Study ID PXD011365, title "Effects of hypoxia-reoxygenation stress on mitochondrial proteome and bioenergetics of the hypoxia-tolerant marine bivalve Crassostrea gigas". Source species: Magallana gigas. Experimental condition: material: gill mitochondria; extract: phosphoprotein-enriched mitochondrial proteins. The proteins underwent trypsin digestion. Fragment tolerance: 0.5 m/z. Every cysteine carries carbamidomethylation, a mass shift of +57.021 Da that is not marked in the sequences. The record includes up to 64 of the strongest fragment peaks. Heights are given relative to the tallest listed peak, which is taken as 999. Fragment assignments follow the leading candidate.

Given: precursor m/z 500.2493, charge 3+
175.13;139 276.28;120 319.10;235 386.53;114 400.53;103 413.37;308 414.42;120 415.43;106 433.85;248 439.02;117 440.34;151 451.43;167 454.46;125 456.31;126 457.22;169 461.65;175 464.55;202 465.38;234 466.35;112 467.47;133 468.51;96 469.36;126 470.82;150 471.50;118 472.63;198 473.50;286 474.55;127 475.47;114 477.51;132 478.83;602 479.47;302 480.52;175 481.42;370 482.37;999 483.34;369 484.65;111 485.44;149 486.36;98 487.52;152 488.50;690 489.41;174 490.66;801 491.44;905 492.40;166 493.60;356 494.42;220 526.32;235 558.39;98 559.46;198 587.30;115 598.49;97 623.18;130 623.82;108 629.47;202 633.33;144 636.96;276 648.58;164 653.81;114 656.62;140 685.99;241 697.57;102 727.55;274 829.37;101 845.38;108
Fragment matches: 175.13 y(1); 276.28 y(2); 413.37 y(3); 526.32 y(4); 433.85 y(7)^2+; 629.47 y(10)^2+; 685.99 y(11)^2+; 633.33 b(5); 845.38 b(7); 487.52 b(8)^2+; 414.42 y(3) isotope
Match: KLDM(+15.99)EPDQLHTR, high, 98%
Modifications: oxidation on M4 | Elemental formula: C62H103N19O22S | Mass error: +1.0 ppm | Intensity explained: 14% | Bond coverage: 8 of 11 | Precursor neutral mass: 1497.726 Da